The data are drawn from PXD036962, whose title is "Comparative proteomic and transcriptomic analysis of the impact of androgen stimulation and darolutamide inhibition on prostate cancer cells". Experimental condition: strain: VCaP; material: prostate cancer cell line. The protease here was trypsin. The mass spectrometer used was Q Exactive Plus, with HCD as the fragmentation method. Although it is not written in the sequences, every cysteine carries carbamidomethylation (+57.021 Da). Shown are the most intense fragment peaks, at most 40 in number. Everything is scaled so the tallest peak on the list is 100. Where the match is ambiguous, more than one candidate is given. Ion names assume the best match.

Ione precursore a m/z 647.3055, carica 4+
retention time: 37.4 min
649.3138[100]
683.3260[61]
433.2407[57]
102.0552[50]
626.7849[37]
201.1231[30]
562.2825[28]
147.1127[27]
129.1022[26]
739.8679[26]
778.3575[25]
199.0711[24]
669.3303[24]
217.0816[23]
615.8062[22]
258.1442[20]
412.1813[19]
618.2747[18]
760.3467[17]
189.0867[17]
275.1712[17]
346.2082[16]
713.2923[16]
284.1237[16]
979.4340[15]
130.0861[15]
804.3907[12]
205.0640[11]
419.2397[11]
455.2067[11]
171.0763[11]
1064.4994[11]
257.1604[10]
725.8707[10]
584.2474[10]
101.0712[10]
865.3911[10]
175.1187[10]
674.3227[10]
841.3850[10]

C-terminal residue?
Lysine, i.e. K.

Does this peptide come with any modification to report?
Yes, the peptide has oxidation on M2.

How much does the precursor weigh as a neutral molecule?
From (m/z − 1.00728) × 4 we get 2585.193 Da.

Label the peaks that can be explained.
[(147.1127, "y1 +K"), (275.1712, "y2 +Q"), (346.2082, "y3 +A"), (433.2407, "y4 +S"), (562.2825, "y5 +E"), (649.3138, "y6 +S"), (778.3575, "y7 +E"), (865.3911, "y8 +S"), (979.4340, "y10 +GG"), (205.0640, "b2 +GM[+15.9949]"), (455.2067, "b4 +LH"), (584.2474, "b5 +E"), (713.2923, "b6 +E"), (841.3850, "b7 +K"), (626.7849, "b11++"), (683.3260, "b12++ +I"), (739.8679, "b13++ +L"), (804.3907, "b14++ +E"), (129.1022, "y1-H2O"), (130.0861, "y1-NH3"), (257.1604, "y2-H2O"), (258.1442, "y2-NH3"), (760.3467, "y7-H2O"), (618.2747, "b11-NH3++"), (674.3227, "b12-H2O++"), (189.0867, "internal SE-CO"), (199.0711, "internal SE-H2O"), (217.0816, "internal SE"), (284.1237, "internal PGE"), (412.1813, "internal PGEQ"), (101.0712, "imm. Q"), (102.0552, "imm. E")]

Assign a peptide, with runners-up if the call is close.
GM[+15.9949]LHEEKPGEQILEGGSESESAQK
Est. probability: 0.99

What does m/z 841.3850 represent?
The signal at m/z 841.3850 is annotated b7: the first 7 residues (GMLHEEK), charge 1+.